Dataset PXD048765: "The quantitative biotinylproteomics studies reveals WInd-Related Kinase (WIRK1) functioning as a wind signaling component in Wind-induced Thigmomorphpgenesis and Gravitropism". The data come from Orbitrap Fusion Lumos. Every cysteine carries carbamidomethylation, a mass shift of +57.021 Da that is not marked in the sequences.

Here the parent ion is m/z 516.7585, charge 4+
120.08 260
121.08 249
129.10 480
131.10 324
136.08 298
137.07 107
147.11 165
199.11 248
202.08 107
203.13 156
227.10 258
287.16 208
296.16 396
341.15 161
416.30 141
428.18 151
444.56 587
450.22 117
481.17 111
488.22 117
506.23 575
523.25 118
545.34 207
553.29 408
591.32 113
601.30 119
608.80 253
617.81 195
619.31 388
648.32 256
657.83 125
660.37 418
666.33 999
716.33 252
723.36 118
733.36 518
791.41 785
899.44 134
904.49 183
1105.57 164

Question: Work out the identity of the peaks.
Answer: y1 147.11 | y3 416.30 | y4 545.34 | y5 660.37 | y6 791.41 | y7 904.49 | y9 1105.57 | y9 2+ 553.29 | y10 2+ 617.81 | y11 2+ 666.33 | y11 3+ 444.56 | y12 2+ 723.36 | b4 506.23 | b5 619.31 | b6 733.36 | y1-H2O 129.10 | y10-H2O 2+ 608.80 | b4-H2O 488.22 | b5-H2O 601.30 | b6-NH3 716.33 | a5 591.32 | int. PE-CO 199.11 | int. NS 202.08 | int. PE 227.10 | int. NPE 341.15 | int. PENS 428.18

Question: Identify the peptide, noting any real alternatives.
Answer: KTM(+15.99)EINPENSIMDELRK
Match confidence: almost certain

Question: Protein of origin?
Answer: Heat shock protein 90-2 (HSP90-2, P55737), residues 603 to 619 (other genes whose proteins hold it: 2).